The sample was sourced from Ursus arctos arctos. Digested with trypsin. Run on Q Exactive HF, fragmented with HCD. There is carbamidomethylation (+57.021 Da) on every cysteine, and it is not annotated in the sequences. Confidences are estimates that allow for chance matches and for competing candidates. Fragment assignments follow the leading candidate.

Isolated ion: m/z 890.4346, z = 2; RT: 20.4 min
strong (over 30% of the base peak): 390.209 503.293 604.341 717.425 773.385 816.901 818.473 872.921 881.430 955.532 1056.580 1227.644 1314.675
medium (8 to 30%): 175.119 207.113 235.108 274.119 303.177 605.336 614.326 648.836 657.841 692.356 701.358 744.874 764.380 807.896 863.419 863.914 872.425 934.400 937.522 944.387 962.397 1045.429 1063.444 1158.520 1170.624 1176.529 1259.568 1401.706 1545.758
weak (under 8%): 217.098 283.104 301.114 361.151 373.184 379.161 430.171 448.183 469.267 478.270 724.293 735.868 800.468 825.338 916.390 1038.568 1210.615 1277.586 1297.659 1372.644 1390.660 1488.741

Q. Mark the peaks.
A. {"y1": 175.119, "a2": 207.113, "b2-H2O": 217.098, "b2": 235.108, "b3-H2O": 274.119, "y3": 303.177, "b4-H2O": 361.151, "y4-NH3": 373.184, "b4": 379.161, "y4": 390.209, "b5-H2O": 448.183, "y9-H2O++": 469.267, "y9++": 478.270, "y5": 503.293, "y6": 604.341, "y12++": 614.326, "y13-H2O++": 648.836, "y13++": 657.841, "y14-H2O++": 692.356, "y14++": 701.358, "y7": 717.425, "b8": 724.293, "y15-H2O++": 735.868, "y15++": 744.874, "y16-H2O++": 764.380, "y16++": 773.385, "y8-H2O": 800.468, "y17-H2O++": 807.896, "y17++": 816.901, "y8": 818.473, "b9": 825.338, "prec-H2O++": 881.430, "a10": 934.400, "y9-H2O": 937.522, "b10-H2O": 944.387, "y9": 955.532, "b10": 962.397, "y10-H2O": 1038.568, "b11-H2O": 1045.429, "y10": 1056.580, "b11": 1063.444, "b12-H2O": 1158.520, "y11": 1170.624, "b12": 1176.529, "y12-NH3": 1210.615, "y12": 1227.644, "b13-H2O": 1259.568, "b13": 1277.586, "y13-NH3": 1297.659, "y13": 1314.675, "b14-H2O": 1372.644, "b14": 1390.660, "y14": 1401.706, "y15": 1488.741, "y16": 1545.758}

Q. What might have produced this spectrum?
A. FSGSSSGNTHTLTISGAR (confident)

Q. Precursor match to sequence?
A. Calculation gives m/z 890.4346, hence an error of -0.1 ppm.